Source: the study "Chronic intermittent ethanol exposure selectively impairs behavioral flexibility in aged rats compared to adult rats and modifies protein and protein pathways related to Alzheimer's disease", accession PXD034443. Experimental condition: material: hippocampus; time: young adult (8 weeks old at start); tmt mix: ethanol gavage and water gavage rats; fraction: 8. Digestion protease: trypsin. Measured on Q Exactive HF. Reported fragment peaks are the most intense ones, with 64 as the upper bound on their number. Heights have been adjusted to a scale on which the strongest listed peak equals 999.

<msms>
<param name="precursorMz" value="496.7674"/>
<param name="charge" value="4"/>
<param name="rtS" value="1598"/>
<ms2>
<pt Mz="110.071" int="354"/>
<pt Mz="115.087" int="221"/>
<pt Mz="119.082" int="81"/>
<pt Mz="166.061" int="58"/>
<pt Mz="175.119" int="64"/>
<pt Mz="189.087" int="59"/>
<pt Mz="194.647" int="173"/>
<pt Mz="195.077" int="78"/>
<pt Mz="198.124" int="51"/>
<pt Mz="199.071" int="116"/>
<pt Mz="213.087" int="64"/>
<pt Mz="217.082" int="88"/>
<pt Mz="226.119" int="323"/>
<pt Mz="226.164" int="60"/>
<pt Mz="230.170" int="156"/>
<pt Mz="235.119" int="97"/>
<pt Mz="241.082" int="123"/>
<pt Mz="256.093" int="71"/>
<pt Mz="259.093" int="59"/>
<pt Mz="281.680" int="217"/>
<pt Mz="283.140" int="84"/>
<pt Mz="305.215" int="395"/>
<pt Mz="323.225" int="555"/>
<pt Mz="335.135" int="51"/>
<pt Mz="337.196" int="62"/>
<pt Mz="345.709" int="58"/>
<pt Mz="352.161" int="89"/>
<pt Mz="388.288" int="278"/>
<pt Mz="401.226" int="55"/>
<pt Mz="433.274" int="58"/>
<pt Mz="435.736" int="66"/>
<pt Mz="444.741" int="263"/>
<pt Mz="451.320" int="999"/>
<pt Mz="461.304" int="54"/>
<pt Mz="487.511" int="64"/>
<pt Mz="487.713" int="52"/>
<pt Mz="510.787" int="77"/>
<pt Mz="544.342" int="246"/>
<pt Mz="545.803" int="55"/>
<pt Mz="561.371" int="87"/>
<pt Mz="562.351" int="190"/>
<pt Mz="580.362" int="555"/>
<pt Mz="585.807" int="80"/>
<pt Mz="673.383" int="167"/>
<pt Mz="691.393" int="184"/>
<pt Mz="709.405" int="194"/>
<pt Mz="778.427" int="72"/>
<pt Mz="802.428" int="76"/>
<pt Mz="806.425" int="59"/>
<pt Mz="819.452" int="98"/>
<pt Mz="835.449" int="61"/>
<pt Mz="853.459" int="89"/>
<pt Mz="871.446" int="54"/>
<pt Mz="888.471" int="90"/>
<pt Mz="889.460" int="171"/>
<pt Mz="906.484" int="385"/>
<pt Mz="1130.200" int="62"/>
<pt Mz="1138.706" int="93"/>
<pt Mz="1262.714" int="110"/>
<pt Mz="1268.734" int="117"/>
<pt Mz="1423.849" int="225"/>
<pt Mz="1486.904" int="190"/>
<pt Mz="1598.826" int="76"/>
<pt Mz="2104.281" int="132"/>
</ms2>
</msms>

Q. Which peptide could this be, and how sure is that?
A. QK[TMTpro]EESPQGSEEK[TMTpro] (high)

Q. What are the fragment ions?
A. int ES-CO = 189.087; int PQ-CO = 198.124; int ES-H2O = 199.071; int ES = 217.082; int PQ = 226.119; y1++ = 226.164; int EE-H2O = 241.082; int EE = 259.093; y2-H2O++ = 281.680; int PQG = 283.140; cleaved tag = 305.215; b3-NH3++ = 337.196; b3++ = 345.709; b4-H2O++ = 401.226; b5-H2O++ = 444.741; y1 = 451.320; b2-NH3 = 544.342; b2 = 561.371; y2-H2O = 562.351; y2 = 580.362; b8-H2O++ = 585.807; b3-NH3 = 673.383; y3-H2O = 691.393; y3 = 709.405; y4-H2O = 778.427; b4-NH3 = 802.428; b4 = 819.452; y5-H2O = 835.449; y5 = 853.459; b5-H2O = 888.471; b5-NH3 = 889.460; b5 = 906.484

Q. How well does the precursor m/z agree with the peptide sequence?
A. That is an error of -0.1 ppm, since the calculated m/z is 496.7674.

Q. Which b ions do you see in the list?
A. b2, b3, b4 and b5.